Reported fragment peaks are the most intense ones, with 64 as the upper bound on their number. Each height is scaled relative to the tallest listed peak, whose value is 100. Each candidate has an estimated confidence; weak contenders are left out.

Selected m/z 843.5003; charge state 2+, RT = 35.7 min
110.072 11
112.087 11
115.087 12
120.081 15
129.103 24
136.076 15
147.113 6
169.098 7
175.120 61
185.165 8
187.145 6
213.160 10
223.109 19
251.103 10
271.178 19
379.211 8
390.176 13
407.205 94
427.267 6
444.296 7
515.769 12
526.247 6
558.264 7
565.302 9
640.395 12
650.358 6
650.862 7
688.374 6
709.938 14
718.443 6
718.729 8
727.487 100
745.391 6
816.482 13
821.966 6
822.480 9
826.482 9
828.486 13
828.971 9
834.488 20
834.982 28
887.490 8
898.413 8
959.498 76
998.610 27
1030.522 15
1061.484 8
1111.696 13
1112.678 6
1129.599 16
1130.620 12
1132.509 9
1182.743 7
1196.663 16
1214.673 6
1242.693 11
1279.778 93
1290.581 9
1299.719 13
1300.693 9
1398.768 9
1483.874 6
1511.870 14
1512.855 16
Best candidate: SYRPALGVDAVIGVLR [90%]
PTMs: none | Elemental formula: C76H128N22O21 | Bond coverage: 13 of 15 | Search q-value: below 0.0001 | Protein match: HD domain/sensory box protein (DVU_1020, Q72DA9) | Observed mass: 1684.986 Da
Fragment annotation: {"112.087": "imm. R-NH3", "136.076": "imm. Y", "169.098": "internal PA", "175.120": "y1+", "185.165": "internal VI-CO", "213.160": "internal VI", "223.109": "a2+", "251.103": "b2+", "271.178": "y2-NH3+", "379.211": "a3+", "390.176": "b3-NH3+", "407.205": "b3+", "427.267": "y4-NH3+", "444.296": "y4+", "515.769": "b10++", "558.264": "b5-NH3+", "565.302": "b11++", "640.395": "y13++", "650.358": "b13++", "650.862": "b13++ M+1", "688.374": "b6+", "709.938": "y14-NH3++", "718.443": "y14++", "727.487": "y7+", "745.391": "b7+", "834.488": "precursor-H2O++", "834.982": "precursor-NH3++", "959.498": "b9+", "998.610": "y10+", "1030.522": "b10+", "1111.696": "y11+", "1129.599": "b11+", "1182.743": "y12+", "1242.693": "b12+", "1279.778": "y13+", "1299.719": "b13+", "1398.768": "b14+", "1483.874": "a15+", "1511.870": "b15+"}

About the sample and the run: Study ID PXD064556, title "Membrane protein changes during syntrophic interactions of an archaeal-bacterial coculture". The study covers Nitratidesulfovibrio vulgaris str. Hildenborough and Methanococcus maripaludis S2. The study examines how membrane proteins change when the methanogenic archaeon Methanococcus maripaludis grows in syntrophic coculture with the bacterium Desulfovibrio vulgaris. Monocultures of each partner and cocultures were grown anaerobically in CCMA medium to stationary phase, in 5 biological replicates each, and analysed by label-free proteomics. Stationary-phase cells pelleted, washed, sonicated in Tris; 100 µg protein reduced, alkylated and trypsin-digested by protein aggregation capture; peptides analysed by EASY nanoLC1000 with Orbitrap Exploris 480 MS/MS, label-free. Peptides were generated by digestion with trypsin. Acquisition details: instrument Orbitrap Exploris 480, fragmentation HCD.